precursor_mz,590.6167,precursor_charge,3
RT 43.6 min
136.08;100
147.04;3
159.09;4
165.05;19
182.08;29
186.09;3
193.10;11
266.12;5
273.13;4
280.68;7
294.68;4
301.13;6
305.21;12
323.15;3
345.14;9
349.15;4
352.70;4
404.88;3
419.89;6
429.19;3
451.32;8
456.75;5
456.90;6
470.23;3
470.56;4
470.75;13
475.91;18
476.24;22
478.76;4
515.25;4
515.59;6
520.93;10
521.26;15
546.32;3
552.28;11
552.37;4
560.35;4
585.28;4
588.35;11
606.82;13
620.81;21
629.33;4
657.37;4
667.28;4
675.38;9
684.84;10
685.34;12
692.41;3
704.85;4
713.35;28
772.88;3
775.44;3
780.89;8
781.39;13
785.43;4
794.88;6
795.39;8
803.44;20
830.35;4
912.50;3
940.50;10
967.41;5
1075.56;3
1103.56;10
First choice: (tmtpro)-PWSQHYHQGYY
Assignment confidence: 99%
Formula: C78[13C]7H109N19[15N]2O21
Share of listed intensity explained: 64%
Bonds covered: 9 of 10
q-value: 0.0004
Measured neutral mass: 1768.828 Da
Peaks accounted for: Y immonium 136.08, W immonium 159.09, y1 182.08, int. QG 186.09, int. QH 266.12, int. HY-CO 273.13, int. HY 301.13, whole tag 305.21, int. HQG 323.15, y2 345.14, int. QGY 349.15, int. QHY 429.19, b5++ 470.75, b6++ 552.28, a2 560.35, b2 588.35, b7++ 620.81, b3-H2O 657.37, y5 667.28, b3 675.38, b8++ 684.84, b8++ isotope 685.34, b9-NH3++ 704.85, b9++ 713.35, a4 775.44, b4-H2O 785.43, b10++ 794.88, b10++ isotope 795.39, b4 803.44, y6 830.35, a5 912.50, b5 940.50, y7 967.41, a6 1075.56, b6 1103.56

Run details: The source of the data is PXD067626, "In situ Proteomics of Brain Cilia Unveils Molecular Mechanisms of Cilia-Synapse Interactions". The material is from Mus musculus. The peptides come from proteins digested with trypsin. The fragments were produced by HCD.